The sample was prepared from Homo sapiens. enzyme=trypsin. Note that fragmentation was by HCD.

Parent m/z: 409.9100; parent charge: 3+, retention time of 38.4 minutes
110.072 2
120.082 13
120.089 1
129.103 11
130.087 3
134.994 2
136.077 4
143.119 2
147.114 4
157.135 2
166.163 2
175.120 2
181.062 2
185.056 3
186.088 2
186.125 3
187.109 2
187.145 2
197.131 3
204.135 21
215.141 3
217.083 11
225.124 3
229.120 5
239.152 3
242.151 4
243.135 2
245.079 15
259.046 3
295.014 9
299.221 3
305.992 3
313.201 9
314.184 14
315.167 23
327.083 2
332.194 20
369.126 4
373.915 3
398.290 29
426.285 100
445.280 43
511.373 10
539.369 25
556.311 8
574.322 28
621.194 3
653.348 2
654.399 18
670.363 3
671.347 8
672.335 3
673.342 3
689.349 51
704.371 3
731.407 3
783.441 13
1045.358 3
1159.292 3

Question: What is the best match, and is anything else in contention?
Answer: VRGIIDELQGK (0.99)

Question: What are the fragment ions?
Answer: b2-NH3 2+ = 120.082, y1-H2O = 129.103, y1-NH3 = 130.087, y1 = 147.114, internal-QG = 186.088, y2-H2O = 186.125, y2-NH3 = 187.109, y2 = 204.135, internal-EL-CO = 215.141, internal-DE-CO = 217.083, internal-EL-H2O = 225.124, internal-ID = 229.120, b2-NH3 = 239.152, internal-LQ = 242.151, internal-EL = 243.135, internal-DE = 245.079, b3 = 313.201, y3-H2O = 314.184, y3-NH3 = 315.167, y3 = 332.194, a4 = 398.290, b4 = 426.285, y4 = 445.280, a5 = 511.373, b5 = 539.369, y5-H2O = 556.311, y5 = 574.322, b6 = 654.399, y6 = 689.349, b7 = 783.441

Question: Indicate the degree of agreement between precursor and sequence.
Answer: Calculated m/z 409.9067 implies an error of +8.0 ppm.

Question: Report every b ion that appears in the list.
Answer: b3, b4, b5, b6 and b7.